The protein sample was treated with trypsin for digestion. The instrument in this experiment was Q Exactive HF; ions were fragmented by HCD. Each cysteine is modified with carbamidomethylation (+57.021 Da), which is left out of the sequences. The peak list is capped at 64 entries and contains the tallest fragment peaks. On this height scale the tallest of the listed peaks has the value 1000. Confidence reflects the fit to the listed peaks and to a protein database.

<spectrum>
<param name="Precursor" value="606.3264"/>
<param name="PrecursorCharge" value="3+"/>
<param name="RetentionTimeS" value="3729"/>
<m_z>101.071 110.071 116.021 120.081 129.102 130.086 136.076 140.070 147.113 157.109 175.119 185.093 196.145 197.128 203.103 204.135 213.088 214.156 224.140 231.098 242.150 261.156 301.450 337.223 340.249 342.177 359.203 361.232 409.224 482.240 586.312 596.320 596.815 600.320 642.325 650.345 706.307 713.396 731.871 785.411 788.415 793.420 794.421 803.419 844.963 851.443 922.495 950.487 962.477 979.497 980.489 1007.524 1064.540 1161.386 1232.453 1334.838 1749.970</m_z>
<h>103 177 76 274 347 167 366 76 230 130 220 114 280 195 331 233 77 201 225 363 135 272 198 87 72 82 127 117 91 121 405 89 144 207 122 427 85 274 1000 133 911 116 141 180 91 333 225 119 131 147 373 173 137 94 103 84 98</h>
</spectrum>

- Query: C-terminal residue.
  Arginine, written R.

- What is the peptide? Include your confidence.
  QLIYQTNSRPTGVPSR - 0.99

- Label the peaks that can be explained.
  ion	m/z
y1 +R	175.119
y3 +PS	359.203
y7	713.396
y11²⁺	586.312
y12²⁺ +Q	650.345
y13²⁺ +Y	731.871
y14²⁺ +I	788.415
y15²⁺ +L	844.963
b2 +QL	242.150
y1-H2O	157.109
y3-NH3	342.177
b2-H2O	224.140
b3-H2O	337.223
a1	101.071
a2	214.156
prec-H2O³⁺	600.320
int(PS)	185.093
int(VP)	197.128
Y immonium	136.076